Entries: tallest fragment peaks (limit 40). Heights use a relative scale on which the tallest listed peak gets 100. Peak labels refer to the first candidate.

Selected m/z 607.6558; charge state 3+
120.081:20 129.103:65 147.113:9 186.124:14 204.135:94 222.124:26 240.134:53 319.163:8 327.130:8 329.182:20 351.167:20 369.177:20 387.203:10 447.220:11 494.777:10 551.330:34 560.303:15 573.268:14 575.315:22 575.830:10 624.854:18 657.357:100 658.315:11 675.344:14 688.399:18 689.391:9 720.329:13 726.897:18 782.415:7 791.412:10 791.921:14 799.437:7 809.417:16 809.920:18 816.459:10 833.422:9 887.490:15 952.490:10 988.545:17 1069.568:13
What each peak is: 204.135 [y2] | 129.103 [y1-H2O] | 240.134 [b2] | 222.124 [b2-H2O] | 575.315 [y5] | 369.177 [b3] | 120.081 [imm F] | 351.167 [b3-H2O] | 809.920 [b14 2+ isotope] | 726.897 [y13 2+] | 624.854 [y11 2+] | 688.399 [y6] | 988.545 [y9] | 809.417 [b14 2+] | 887.490 [y8] | 791.921 [y14 2+ isotope] | 186.124 [y2-H2O] | 573.268 [b5] | 447.220 [y4] | 816.459 [y7] | 791.412 [y14 2+] | 494.777 [y9 2+] | 833.422 [b7] | 147.113 [y1] | 319.163 [y3] | 799.437 [y7-NH3] | 782.415 [y14-H2O 2+]
Proposed sequence: [-17.0265]-QKEGFFLTAQLKQDGK, almost certain
Precursor error: -0.7 ppm
Bond coverage: 12 of 15
Protein match: Thrombospondin-2 (THBS2, P35442)
Location: 80-95
Species: Homo sapiens
Observed mass: 1819.946 Da

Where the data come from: The sample comes from Homo sapiens. The peptides come from proteins digested with trypsin. The spectra were recorded with HCD fragmentation.